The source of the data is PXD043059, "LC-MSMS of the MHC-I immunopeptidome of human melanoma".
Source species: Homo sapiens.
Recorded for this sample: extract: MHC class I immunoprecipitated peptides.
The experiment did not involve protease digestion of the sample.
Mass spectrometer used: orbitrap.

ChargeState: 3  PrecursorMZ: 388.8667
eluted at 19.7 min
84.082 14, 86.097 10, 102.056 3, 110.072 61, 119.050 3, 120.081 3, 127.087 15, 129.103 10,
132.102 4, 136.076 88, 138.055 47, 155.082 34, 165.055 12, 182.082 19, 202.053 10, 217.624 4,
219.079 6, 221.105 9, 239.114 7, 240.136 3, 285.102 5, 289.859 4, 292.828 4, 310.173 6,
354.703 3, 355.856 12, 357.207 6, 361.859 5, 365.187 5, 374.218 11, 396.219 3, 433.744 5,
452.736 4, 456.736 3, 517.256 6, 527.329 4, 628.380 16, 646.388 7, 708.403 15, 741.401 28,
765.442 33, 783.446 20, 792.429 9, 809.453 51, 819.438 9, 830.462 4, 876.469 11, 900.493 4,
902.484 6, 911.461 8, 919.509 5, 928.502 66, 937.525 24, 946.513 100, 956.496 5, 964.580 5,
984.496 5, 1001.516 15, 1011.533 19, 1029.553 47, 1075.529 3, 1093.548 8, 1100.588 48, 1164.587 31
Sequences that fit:
  AM(ox)HTLREKY, probability 99%
PTMs: oxidation on M2
Theoretical neutral mass: 1163.5757 Da
Matched intensity: 58%
Cleavages seen: 6 of 8
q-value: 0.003
Source protein: Probable JmjC domain-containing histone demethylation protein 2C (JMJD1C, Q15652)
Species: Homo sapiens
Annotation: 84.082 [imm K-17], 86.097 [imm L/I], 102.056 [imm E], 110.072 [imm H], 136.076 [imm Y], 155.082 [b2-64], 182.082 [y1], 219.079 [b2], 221.105 [int(HT-18)], 239.114 [int(HT)], 285.102 [int(M(ox)H)], 310.173 [y2], 354.703 [y5^2], 365.187 [y8^3], 396.219 [y6-18^2], 527.329 [int(LREK)], 708.403 [y5], 792.429 [y6-17], 809.453 [y6], 919.509 [b8-64], 928.502 [y7-18], 946.513 [y7], 1029.553 [y8-64], 1075.529 [y8-18], 1093.548 [y8], 1164.587 [prec]